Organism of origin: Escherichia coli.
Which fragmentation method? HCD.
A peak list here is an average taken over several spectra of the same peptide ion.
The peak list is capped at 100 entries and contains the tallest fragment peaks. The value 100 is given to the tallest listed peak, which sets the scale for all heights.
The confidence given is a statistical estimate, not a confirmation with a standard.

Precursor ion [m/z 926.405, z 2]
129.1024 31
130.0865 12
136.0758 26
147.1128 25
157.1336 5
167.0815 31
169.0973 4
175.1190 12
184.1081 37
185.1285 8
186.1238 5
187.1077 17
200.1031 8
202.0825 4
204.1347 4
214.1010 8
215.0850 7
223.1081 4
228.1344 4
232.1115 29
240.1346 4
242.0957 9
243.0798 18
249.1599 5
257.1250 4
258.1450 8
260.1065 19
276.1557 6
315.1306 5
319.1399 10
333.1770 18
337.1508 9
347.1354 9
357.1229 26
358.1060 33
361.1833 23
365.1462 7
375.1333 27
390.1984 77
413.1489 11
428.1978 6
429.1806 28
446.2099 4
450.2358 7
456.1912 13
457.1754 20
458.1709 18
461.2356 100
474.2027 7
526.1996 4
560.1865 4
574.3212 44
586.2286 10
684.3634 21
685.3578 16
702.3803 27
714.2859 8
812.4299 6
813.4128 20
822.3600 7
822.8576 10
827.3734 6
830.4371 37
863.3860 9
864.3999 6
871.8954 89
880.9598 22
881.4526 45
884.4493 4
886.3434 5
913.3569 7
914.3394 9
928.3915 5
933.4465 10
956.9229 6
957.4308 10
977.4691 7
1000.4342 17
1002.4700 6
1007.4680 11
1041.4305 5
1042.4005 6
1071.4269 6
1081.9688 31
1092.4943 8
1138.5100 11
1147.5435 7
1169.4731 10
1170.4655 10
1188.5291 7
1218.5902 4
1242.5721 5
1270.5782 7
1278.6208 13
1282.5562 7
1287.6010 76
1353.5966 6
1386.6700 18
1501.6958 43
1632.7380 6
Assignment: QMDVC[Carbamidomethyl]ADVCQQIAGGEK
Est. probability: 99%
Mods: carbamidomethylation on C5
Bonds covered: 14 of 16
Residues whose order the peaks leave open: Q1-M2, D7-V8
Fragment annotation: y1-H2O (129.1024) | y1-NH3 (130.0865) | y1 (147.1128) | internal IA-CO (157.1336) | internal IA (185.1285) | a2 (232.1115) | b2-H2O (242.0957) | b2-NH3 (243.0798) | internal QQ (257.1250) | y2-H2O (258.1450) | b2 (260.1065) | y2 (276.1557) | internal AGGE (315.1306) | y3 (333.1770) | a3 (347.1354) | b3-H2O (357.1229) | b3-NH3 (358.1060) | b3 (375.1333) | y4 (390.1984) | a4 (446.2099) | b4-H2O (456.1912) | b4-NH3 (457.1754) | y5 (461.2356) | b4 (474.2027) | y6 (574.3212) | y7-H2O (684.3634) | y7-NH3 (685.3578) | y7 (702.3803) | y8-H2O (812.4299) | y8-NH3 (813.4128) | y8 (830.4371) | y9 (933.4465) | y11 (1147.5435) | y12 (1218.5902)